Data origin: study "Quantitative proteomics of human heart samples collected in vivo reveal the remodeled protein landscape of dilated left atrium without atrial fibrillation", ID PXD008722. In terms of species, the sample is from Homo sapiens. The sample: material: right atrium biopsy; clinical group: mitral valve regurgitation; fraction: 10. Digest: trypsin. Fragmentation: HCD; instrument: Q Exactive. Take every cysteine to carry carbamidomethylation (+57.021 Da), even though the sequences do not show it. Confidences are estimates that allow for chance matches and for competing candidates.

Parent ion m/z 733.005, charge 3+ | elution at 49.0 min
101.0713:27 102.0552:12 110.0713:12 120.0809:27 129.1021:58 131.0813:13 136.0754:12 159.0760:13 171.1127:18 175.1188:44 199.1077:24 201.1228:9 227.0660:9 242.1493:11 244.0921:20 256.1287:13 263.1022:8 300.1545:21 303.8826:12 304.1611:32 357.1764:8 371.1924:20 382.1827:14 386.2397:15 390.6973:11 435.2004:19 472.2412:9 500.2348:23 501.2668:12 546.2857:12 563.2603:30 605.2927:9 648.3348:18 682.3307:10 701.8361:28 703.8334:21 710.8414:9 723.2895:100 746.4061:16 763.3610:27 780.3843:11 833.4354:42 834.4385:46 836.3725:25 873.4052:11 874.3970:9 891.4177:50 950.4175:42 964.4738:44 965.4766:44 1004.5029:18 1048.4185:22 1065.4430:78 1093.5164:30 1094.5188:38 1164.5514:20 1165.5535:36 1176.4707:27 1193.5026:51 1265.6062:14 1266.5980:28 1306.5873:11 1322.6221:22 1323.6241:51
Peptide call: SAKVDFDQLQDNLCQMER - high, 99%
Elemental formula: C90H145N27O33S2; Calculated monoisotopic mass: 2195.9940 Da; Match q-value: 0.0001; Protein's organism: Homo sapiens; Neutral mass: 2195.993 Da
Marked peaks:
101.0713 27 Imm-Q
102.0552 12 Imm-E
110.0713 12 ?
120.0809 27 Imm-F
129.1021 58 ?
131.0813 13 a2
136.0754 12 ?
159.0760 13 b2
171.1127 18 ?
175.1188 44 y1
199.1077 24 ?
201.1228 9 ?
227.0660 9 ?
242.1493 11 int QL
244.0921 20 int DQ
256.1287 13 ?
263.1022 8 int DF
300.1545 21 ?
303.8826 12 ?
304.1611 32 y2
357.1764 8 int DQL
371.1924 20 ?
382.1827 14 b7++
386.2397 15 b4
390.6973 11 ?
435.2004 19 y3
472.2412 9 ?
500.2348 23 ?
501.2668 12 b5
546.2857 12 ?
563.2603 30 y4
605.2927 9 ?
648.3348 18 b6
682.3307 10 ?
701.8361 28 ?
703.8334 21 ?
710.8414 9 ?
723.2895 100 y5
746.4061 16 ?
763.3610 27 b7
780.3843 11 ?
833.4354 42 ?
834.4385 46 ?
836.3725 25 y6
873.4052 11 b8-H2O
874.3970 9 b8-NH3
891.4177 50 b8
950.4175 42 y7
964.4738 44 ?
965.4766 44 ?
1004.5029 18 b9
1048.4185 22 y8-NH3
1065.4430 78 y8
1093.5164 30 ?
1094.5188 38 ?
1164.5514 20 ?
1165.5535 36 ?
1176.4707 27 y9-NH3
1193.5026 51 y9
1265.6062 14 ?
1266.5980 28 ?
1306.5873 11 y10
1322.6221 22 ?
1323.6241 51 ?